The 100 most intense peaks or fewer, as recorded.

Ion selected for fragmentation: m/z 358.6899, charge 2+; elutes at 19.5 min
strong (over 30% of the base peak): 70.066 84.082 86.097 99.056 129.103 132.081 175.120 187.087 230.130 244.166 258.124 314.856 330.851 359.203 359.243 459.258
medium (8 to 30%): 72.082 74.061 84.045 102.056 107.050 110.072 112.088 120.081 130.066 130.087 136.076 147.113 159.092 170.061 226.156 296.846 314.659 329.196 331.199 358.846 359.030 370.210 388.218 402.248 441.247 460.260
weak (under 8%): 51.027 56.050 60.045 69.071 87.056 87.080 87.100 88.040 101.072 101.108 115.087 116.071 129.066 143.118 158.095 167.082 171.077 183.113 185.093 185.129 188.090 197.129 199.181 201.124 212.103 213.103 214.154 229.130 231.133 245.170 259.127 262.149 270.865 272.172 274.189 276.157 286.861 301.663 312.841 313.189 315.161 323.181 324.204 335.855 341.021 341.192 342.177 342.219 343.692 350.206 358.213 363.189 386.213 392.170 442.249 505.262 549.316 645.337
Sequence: AWAGSPK [0.99]
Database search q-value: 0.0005
Source protein: D-3-phosphoglycerate dehydrogenase (PHGDH, O43175)
Location: 345-351
Taxon: Homo sapiens
Measured neutral mass: 715.365 Da
Residues whose order the peaks leave open: none
Peaks accounted for:
459.258: y5
244.166: y2
230.130: y5²⁺
70.066: imm P
84.082: imm K-NH3
258.124: b2
129.103: y1-H2O
147.113: y1
314.659: y6-NH3²⁺
130.087: y1-NH3
441.247: y5-H2O
226.156: y2-H2O
460.260: y5 isotope
159.092: imm W
331.199: y3
388.218: y4
370.210: y4-H2O
245.170: y2 isotope
645.337: y6
315.161: y6-NH3²⁺ isotope
60.045: imm S
313.189: y3-H2O
101.108: imm K
259.127: b2 isotope
442.249: y5-H2O isotope

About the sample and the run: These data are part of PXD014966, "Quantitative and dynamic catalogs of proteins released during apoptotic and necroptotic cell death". The specimen is from Homo sapiens. Digestion: trypsin. Fragmentation | HCD.